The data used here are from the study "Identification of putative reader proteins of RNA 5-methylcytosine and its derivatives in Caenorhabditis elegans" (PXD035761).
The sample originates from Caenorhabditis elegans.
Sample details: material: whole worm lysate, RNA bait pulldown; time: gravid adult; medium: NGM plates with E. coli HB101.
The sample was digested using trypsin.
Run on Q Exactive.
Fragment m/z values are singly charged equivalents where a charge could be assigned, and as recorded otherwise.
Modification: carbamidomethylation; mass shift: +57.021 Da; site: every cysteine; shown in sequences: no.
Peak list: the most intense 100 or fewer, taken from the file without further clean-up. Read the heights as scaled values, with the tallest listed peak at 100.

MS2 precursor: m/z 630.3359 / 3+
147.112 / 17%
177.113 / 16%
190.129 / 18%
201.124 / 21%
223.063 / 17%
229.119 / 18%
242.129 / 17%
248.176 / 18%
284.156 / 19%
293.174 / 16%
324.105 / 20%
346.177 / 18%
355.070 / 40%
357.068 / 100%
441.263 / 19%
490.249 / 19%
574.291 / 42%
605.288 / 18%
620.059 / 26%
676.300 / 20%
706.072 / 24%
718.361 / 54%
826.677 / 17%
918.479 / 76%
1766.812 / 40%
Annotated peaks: y(1) at 147.112; a(2) at 201.124; b(2) at 229.119; internal TMI at 346.177; y(4) at 490.249; b(5) at 574.291; y(6) at 718.361; y(8) at 918.479
Proposed sequence: IDTMIVQAVSLLDDLDK
ID confidence: strong, 90%
Other candidates: n/a
Mods: none | Elemental formula: C82H141N19O29S | Error: -0.2 ppm | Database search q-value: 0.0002